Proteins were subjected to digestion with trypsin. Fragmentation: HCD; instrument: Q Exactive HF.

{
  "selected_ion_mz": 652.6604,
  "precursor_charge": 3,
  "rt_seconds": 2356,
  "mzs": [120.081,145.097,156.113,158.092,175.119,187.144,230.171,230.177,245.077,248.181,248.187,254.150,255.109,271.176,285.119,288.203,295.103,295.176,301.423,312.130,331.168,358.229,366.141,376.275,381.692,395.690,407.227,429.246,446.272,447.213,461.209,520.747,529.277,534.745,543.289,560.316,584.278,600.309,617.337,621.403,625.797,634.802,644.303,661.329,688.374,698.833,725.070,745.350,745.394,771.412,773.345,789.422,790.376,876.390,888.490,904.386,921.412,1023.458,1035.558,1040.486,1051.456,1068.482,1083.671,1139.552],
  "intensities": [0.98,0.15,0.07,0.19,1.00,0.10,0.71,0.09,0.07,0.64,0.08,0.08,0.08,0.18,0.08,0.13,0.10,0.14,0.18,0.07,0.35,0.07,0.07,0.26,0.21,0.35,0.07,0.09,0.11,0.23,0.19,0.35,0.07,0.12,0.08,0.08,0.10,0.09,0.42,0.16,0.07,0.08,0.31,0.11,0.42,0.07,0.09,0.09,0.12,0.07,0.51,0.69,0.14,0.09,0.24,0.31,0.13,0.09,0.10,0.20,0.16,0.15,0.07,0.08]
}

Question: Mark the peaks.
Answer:
175.12 → y1
288.20 → y2
446.27 → y4
560.32 → y5
617.34 → y6
688.37 → y7
789.42 → y8
888.49 → y9
1035.56 → y10
661.33 → b3
331.17 → b3^2+
790.38 → b4
395.69 → b4^2+
921.41 → b5
461.21 → b5^2+
1068.48 → b6
534.75 → b6^2+
584.28 → b7^2+
634.80 → b8^2+
698.83 → b10^2+
158.09 → y1-NH3
271.18 → y2-NH3
429.25 → y4-NH3
543.29 → y5-NH3
600.31 → y6-NH3
771.41 → y8-H2O
529.28 → b2-NH3
644.30 → b3-NH3
773.35 → b4-NH3
904.39 → b5-NH3
1051.46 → b6-NH3
625.80 → b8-H2O^2+
1040.49 → a6
245.08 → internal DE
120.08 → immonium F
230.17 → cleaved tag

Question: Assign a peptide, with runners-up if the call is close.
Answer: [TMT6plex]-C[Carbamidomethyl]RDEMFVTAGNGTIR (confidence 99%)

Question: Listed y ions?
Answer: y1, y2, y4, y5, y6, y7, y8, y9 and y10.

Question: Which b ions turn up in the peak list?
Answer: b3, b4, b5, b6, b7, b8 and b10.

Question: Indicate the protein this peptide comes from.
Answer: Cilia- and flagella-associated protein 52 (Cfap52, Q5F201), residues 169 to 183.